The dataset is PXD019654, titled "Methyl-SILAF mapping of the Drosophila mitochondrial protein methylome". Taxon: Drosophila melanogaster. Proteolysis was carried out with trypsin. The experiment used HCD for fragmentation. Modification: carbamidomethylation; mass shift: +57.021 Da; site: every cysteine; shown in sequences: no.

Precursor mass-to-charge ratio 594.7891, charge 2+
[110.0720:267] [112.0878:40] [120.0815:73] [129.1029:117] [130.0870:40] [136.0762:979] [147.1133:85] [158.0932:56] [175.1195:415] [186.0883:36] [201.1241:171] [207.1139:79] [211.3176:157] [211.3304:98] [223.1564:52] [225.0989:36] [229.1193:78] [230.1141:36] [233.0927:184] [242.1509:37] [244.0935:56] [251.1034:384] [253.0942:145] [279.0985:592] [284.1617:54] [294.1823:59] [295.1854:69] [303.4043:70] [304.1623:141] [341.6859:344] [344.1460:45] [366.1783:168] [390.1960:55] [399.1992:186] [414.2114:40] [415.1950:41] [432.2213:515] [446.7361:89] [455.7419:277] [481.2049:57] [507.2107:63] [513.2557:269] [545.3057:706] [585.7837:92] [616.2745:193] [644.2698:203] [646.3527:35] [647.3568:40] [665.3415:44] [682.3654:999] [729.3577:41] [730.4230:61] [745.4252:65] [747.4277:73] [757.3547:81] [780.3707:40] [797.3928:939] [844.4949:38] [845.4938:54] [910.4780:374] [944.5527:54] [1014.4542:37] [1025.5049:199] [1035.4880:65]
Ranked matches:
* YDIDHIQER 0.99
Mods: none
Formula: C51H77N15O18
Mass error: +5.5 ppm
Cleavages seen: 8 of 8
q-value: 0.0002
Source protein: Pyruvate dehydrogenase E1 component subunit alpha (Pdha1, Q7KVX1)
Position in protein: 430-438
Protein's organism: Drosophila melanogaster
Neutral mass: 1187.564 Da
Specificity: one end was not made by the enzyme
Stretches of unproven order: none
Fragment annotation:
[110.0720:267] [imm(H)] [112.0878:40] [imm(R-NH3)] [120.0815:73] [?] [129.1029:117] [?] [130.0870:40] [?] [136.0762:979] [imm(Y)] [147.1133:85] [?] [158.0932:56] [y1-NH3] [175.1195:415] [y1] [186.0883:36] [?] [201.1241:171] [internal DI-CO] [207.1139:79] [?] [211.3176:157] [?] [211.3304:98] [?] [223.1564:52] [?] [225.0989:36] [internal DH-CO] [229.1193:78] [internal DI] [230.1141:36] [?] [233.0927:184] [?] [242.1509:37] [internal IQ] [244.0935:56] [?] [251.1034:384] [a2] [253.0942:145] [internal DH] [279.0985:592] [b2] [284.1617:54] [?] [294.1823:59] [?] [295.1854:69] [?] [303.4043:70] [?] [304.1623:141] [y2] [341.6859:344] [y5++] [344.1460:45] [internal DID] [366.1783:168] [internal IDH] [390.1960:55] [y6-H2O++] [399.1992:186] [y6++] [414.2114:40] [y3-H2O] [415.1950:41] [y3-NH3] [432.2213:515] [y3] [446.7361:89] [y7-H2O++] [455.7419:277] [y7++] [481.2049:57] [internal DIDH] [507.2107:63] [b4] [513.2557:269] [y8++] [545.3057:706] [y4] [585.7837:92] [prec-H2O++] [616.2745:193] [a5] [644.2698:203] [b5] [646.3527:35] [?] [647.3568:40] [?] [665.3415:44] [y5-NH3] [682.3654:999] [y5] [729.3577:41] [a6] [730.4230:61] [?] [745.4252:65] [?] [747.4277:73] [?] [757.3547:81] [b6] [780.3707:40] [y6-NH3] [797.3928:939] [y6] [844.4949:38] [?] [845.4938:54] [?] [910.4780:374] [y7] [944.5527:54] [?] [1014.4542:37] [b8] [1025.5049:199] [y8] [1035.4880:65] [?]